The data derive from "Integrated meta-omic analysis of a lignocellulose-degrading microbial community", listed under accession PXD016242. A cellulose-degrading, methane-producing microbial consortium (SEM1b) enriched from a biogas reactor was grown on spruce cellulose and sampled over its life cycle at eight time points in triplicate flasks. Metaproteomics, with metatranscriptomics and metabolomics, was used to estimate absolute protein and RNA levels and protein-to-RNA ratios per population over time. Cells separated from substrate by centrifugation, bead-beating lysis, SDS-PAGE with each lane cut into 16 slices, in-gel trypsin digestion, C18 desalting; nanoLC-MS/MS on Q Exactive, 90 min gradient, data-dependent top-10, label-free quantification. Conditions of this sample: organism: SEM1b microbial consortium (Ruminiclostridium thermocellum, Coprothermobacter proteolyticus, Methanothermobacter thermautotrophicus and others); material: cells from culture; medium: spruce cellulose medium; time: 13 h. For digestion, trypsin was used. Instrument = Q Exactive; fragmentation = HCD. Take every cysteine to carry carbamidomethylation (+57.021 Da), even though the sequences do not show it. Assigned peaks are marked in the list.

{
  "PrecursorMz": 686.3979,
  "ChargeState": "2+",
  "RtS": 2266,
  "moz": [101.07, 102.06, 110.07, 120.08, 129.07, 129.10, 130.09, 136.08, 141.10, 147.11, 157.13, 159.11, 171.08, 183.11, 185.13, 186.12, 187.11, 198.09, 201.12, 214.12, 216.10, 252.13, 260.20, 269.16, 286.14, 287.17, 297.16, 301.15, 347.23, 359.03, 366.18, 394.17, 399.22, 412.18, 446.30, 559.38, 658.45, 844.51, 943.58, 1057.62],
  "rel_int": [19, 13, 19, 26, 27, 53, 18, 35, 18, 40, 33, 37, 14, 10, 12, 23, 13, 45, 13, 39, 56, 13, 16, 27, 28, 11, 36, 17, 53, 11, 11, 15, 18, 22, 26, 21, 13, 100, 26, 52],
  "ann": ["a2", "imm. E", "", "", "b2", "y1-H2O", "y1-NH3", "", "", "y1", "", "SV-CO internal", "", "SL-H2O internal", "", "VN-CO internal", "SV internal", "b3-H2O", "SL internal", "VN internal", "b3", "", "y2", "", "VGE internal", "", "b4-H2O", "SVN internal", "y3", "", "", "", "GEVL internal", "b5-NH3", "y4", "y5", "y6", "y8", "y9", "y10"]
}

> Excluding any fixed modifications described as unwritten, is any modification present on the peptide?
No, none to report.

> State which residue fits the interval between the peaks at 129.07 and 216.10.
Observed 87.03, residue mass 87.03, matched to serine (S).

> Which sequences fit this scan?
GASVNVGEVLVSLK [high]

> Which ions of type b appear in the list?
b2 and b3.

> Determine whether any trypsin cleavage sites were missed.
The peptide contains none.